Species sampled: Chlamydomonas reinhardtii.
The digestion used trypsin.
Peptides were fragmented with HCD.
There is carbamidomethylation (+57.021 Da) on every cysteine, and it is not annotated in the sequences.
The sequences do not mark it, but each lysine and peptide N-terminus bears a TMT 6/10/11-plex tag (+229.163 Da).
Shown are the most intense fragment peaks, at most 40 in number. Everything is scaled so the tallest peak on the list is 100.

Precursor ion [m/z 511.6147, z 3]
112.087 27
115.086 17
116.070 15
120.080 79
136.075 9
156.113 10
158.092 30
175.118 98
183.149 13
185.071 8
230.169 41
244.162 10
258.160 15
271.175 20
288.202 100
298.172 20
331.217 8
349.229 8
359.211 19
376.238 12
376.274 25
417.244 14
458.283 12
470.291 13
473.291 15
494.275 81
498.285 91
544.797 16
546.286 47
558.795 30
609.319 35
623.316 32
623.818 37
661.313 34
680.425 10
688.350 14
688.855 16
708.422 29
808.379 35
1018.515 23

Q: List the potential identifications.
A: ERPLFDQ(+0.98)ELR - very high

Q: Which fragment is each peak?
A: 288.202 (y2) | 175.118 (y1) | 498.285 (b2-NH3) | 494.275 (b6^2+) | 120.080 (F immonium) | 546.286 (y4) | 230.169 (whole tag) | 623.818 (b8^2+ M+1) | 808.379 (y6) | 661.313 (y5) | 623.316 (b8^2+) | 558.795 (b7^2+) | 158.092 (y1-NH3) | 708.422 (b4-NH3) | 112.087 (R-NH3 immonium) | 1018.515 (y8) | 271.175 (y2-NH3) | 298.172 (b3-NH3^2+) | 359.211 (b1) | 258.160 (b2^2+) | 417.244 (y3) | 331.217 (a1)